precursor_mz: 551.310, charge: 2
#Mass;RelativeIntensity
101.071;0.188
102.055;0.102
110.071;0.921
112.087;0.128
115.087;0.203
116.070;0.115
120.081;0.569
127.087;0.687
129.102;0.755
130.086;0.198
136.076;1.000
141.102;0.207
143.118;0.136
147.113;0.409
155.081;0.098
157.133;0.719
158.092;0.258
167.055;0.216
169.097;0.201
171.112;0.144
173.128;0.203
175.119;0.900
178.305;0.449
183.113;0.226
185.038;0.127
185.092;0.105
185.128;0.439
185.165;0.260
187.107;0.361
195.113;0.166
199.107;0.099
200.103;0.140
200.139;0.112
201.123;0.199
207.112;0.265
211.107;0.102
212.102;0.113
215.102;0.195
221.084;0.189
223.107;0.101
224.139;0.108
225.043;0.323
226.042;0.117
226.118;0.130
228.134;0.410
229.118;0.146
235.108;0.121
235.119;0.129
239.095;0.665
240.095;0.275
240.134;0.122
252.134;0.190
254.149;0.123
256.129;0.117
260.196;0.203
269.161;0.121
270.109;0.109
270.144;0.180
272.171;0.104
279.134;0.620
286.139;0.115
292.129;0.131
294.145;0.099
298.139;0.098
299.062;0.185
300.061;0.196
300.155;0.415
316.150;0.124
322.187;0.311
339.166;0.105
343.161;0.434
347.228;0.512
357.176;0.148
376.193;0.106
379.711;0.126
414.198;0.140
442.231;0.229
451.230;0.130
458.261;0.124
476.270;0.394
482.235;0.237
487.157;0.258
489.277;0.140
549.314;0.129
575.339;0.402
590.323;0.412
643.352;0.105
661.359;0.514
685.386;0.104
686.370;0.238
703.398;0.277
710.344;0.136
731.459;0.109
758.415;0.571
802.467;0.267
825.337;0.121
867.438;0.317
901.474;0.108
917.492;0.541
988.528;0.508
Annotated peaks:
y1: 147.113
y2: 260.196
y3: 347.228
y4: 476.270
y5: 575.339
y6: 703.398
y7: 802.467
y8: 917.492
y9: 988.528
b2: 185.128
b3: 300.155
y1-H2O: 129.102
y1-NH3: 130.086
y4-H2O: 458.261
y6-H2O: 685.386
y6-NH3: 686.370
a2: 157.133
ADV internal: 286.139
VES-H2O internal: 298.139
VES internal: 316.150
QVE-H2O internal: 339.166
DVQ internal: 343.161
QVE internal: 357.176
ADVQ internal: 414.198
DVQV internal: 442.231
Q immonium: 101.071
E immonium: 102.055
Proposed sequence: IADVQVESLK (0.99)
Mods: none; Cleavages seen: 9 of 9; Taxon: Scylla paramamosain; Residues the ladder does not order: none

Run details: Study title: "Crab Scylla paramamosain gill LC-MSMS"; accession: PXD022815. Organism: Scylla paramamosain. Proteins were cut into peptides with trypsin. Spectra were acquired by HCD fragmentation; the instrument was Orbitrap Fusion Lumos.